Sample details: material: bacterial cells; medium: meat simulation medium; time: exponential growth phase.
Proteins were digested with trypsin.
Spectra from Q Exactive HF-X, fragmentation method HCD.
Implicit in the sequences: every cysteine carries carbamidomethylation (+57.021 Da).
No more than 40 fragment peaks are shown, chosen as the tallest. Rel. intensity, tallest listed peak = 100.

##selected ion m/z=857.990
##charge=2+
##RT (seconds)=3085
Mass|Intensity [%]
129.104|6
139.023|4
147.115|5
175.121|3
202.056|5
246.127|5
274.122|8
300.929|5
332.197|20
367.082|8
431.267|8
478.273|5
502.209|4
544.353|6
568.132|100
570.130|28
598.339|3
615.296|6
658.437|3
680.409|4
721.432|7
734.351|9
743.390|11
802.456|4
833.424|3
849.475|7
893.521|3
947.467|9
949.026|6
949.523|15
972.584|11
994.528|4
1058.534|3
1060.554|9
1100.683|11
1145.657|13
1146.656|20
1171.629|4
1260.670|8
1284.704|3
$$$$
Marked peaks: 147.115: y1, 332.197: y3, 431.267: y4, 544.353: y5, 972.584: y9, 1100.683: y10, 721.432: y13^2+, 274.122: b2, 502.209: b4, 615.296: b5, 743.390: b6, 1058.534: b9, 1171.629: b10, 1284.704: b11, 129.104: y1-H2O, 246.127: a2, 849.475: parent-NH3^2+
Match: SWNNLKSDIILVGQK
Probability correct: 99%
Modifications: none | Monoisotopic mass: 1713.9414 Da | Explained intensity: 32% | Backbone bonds with an ion: 9 of 14 | Protein match: Peptidoglycan hydrolase (RAK27_15350, A0AAW9KA68)
Probable co-eluting peptide: LDAGVSILNVSGGADTAR (2+, m/z 858.46): 175.121: y1, 734.351: y8, 833.424: y9, 947.467: y10, 1060.554: y11, 1260.670: y13